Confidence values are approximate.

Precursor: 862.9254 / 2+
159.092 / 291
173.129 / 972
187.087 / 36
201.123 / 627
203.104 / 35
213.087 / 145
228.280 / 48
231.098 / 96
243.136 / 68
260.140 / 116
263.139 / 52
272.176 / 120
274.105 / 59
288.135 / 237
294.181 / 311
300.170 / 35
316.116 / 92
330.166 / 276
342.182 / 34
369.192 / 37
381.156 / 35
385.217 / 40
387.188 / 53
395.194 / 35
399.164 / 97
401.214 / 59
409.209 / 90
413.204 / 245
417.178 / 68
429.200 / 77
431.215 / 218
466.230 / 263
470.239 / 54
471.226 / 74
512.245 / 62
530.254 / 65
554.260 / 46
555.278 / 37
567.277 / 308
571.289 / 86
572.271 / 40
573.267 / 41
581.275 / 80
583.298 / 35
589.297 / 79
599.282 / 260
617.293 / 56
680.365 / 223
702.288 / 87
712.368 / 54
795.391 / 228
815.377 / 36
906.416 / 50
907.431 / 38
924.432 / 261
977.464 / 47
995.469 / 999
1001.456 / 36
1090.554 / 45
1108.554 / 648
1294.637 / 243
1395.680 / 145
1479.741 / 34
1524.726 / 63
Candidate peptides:
1. SLETWIAEDLTGDFK, 99%
Modified residues: none; Error: +3.3 ppm; Share of listed intensity explained: 87%; Backbone bonds with an ion: 12 of 14; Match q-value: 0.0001; Source protein: Annexin (692381, Q9NL59); Species: Bombyx mori; Precursor neutral mass: 1723.836 Da
Peaks accounted for:
159.092 / 291 = imm. W
173.129 / 972 = a2
187.087 / 36 = ?
201.123 / 627 = b2
203.104 / 35 = internal-ET-CO
213.087 / 145 = internal-ET-H2O
228.280 / 48 = ?
231.098 / 96 = internal-ET
243.136 / 68 = internal-LE
260.140 / 116 = internal-TW-CO
263.139 / 52 = ?
272.176 / 120 = internal-WI-CO
274.105 / 59 = internal-TGD
288.135 / 237 = internal-TW
294.181 / 311 = y2
300.170 / 35 = internal-WI
316.116 / 92 = internal-AED
330.166 / 276 = b3
342.182 / 34 = ?
369.192 / 37 = ?
381.156 / 35 = ?
385.217 / 40 = ?
387.188 / 53 = internal-DLTG
395.194 / 35 = ?
399.164 / 97 = internal-ETW-H2O
401.214 / 59 = ?
409.209 / 90 = y3
413.204 / 245 = b4-H2O
417.178 / 68 = internal-ETW
429.200 / 77 = internal-IAED
431.215 / 218 = b4
466.230 / 263 = y4
470.239 / 54 = ?
471.226 / 74 = ?
512.245 / 62 = ?
530.254 / 65 = ?
554.260 / 46 = ?
555.278 / 37 = ?
567.277 / 308 = y5
571.289 / 86 = ?
572.271 / 40 = ?
573.267 / 41 = ?
581.275 / 80 = ?
583.298 / 35 = ?
589.297 / 79 = a5
599.282 / 260 = b5-H2O
617.293 / 56 = b5
680.365 / 223 = y6
702.288 / 87 = ?
712.368 / 54 = b6-H2O
795.391 / 228 = y7
815.377 / 36 = ?
906.416 / 50 = y8-H2O
907.431 / 38 = ?
924.432 / 261 = y8
977.464 / 47 = y9-H2O
995.469 / 999 = y9
1001.456 / 36 = ?
1090.554 / 45 = ?
1108.554 / 648 = y10
1294.637 / 243 = y11
1395.680 / 145 = y12
1479.741 / 34 = ?
1524.726 / 63 = y13

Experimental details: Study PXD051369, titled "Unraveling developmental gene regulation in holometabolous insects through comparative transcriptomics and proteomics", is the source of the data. The sample was prepared from Bombyx mori. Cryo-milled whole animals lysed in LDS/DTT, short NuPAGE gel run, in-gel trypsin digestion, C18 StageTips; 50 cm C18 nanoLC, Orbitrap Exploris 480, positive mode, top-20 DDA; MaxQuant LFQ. Digestion protease: trypsin. Tandem mass spectra were obtained on Orbitrap Exploris 480 by means of HCD fragmentation.